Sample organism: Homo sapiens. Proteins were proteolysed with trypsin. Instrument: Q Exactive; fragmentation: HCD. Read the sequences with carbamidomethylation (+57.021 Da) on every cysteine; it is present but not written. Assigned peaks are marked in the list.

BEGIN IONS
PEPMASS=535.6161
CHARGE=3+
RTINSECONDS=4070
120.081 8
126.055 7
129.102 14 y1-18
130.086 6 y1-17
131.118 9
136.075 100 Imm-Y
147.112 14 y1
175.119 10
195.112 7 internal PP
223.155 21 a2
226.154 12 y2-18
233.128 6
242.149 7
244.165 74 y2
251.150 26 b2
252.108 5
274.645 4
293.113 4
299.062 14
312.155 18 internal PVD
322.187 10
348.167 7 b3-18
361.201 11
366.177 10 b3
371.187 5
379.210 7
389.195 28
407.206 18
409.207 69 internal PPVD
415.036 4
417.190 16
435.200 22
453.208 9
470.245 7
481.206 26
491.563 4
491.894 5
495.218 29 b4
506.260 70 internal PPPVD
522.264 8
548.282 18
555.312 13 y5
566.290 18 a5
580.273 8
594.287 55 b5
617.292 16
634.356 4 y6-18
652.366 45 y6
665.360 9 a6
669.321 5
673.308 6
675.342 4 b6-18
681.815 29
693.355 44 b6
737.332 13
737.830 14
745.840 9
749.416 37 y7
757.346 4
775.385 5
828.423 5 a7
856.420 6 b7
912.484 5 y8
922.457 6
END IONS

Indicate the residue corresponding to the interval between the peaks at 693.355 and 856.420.
A gap of 163.065 fits tyrosine (Y), residue mass 163.063.

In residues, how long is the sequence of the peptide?
14 amino acid residues.

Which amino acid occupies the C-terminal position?
K, lysine.

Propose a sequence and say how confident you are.
1) HIDEVVYPPPVDPK (99%)

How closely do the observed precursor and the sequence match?
Calculated m/z 535.6155 implies an error of +1.2 ppm.

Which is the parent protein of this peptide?
Fatty acyl-CoA reductase 1 (FAR1, Q8WVX9), residues 162 to 175.

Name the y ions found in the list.
y1, y2, y5, y6, y7 and y8.

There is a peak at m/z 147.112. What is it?
Peak at m/z 147.112, assigned y1: the last residue (K), charge 1+.